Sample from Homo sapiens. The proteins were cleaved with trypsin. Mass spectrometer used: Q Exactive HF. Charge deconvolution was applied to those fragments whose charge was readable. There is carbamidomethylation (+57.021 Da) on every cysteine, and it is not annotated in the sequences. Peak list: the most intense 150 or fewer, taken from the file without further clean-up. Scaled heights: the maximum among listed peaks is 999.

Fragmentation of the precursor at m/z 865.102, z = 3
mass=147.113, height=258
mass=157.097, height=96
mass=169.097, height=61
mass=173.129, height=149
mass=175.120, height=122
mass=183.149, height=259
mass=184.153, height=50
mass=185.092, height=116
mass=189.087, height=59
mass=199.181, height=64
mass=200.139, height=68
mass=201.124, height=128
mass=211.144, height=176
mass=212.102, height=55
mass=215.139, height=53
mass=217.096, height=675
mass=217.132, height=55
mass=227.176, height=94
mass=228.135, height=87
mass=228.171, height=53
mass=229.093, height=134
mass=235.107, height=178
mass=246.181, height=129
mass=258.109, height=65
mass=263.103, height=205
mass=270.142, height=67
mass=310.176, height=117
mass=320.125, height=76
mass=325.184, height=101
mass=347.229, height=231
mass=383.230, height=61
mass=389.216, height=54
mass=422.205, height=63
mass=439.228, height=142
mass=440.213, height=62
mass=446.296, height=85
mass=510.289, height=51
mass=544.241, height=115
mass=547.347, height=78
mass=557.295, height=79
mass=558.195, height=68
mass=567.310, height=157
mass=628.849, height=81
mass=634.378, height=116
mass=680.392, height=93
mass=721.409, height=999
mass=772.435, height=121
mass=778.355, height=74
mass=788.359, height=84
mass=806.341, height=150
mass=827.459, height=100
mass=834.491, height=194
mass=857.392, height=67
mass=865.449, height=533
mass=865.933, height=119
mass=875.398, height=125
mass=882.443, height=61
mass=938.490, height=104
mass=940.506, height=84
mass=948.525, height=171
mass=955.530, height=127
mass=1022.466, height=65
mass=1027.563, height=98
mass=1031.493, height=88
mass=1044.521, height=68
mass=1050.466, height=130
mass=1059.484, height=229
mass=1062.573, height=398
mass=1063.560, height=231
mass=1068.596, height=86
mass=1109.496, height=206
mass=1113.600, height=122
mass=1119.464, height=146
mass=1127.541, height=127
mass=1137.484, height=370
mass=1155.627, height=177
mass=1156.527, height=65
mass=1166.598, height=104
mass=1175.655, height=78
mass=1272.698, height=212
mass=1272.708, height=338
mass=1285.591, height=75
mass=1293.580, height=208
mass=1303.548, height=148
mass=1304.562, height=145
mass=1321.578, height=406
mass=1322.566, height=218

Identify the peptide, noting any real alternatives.
FDGSENRPFSPSPLNNISSTVTVK, 0.99

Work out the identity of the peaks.
147.113 → y1
157.097 → int SP-CO
173.129 → int IS-CO
183.149 → int PL-CO
184.153 → int PL-CO isotope
185.092 → int SP
189.087 → int ST
200.139 → int LN-CO
201.124 → int IS
211.144 → int PL
215.139 → y4-NH3^2
228.135 → int LN
228.171 → y2-H2O
229.093 → int NN
235.107 → a2
246.181 → y2
263.103 → b2
320.125 → b3
325.184 → int PLN
347.229 → y3
439.228 → int PLNN
446.296 → y4
547.347 → y5
634.378 → y6
721.409 → y7
806.341 → b7
834.491 → y8
948.525 → y9
1022.466 → a9
1050.466 → b9
1062.573 → y10
1109.496 → a10
1119.464 → b10-H2O
1137.484 → b10
1175.655 → y11
1272.708 → y12
1293.580 → a12
1303.548 → b12-H2O
1304.562 → b12-H2O isotope
1321.578 → b12

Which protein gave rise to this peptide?
Telomere-associated protein RIF1 (RIF1, Q5UIP0), residues 1227 to 1250.

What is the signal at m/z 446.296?
What appears at m/z 446.296 is y4, namely the last 4 residues (VTVK), charge 1+.

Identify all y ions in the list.
y1, y2, y3, y4, y5, y6, y7, y8, y9, y10, y11 and y12.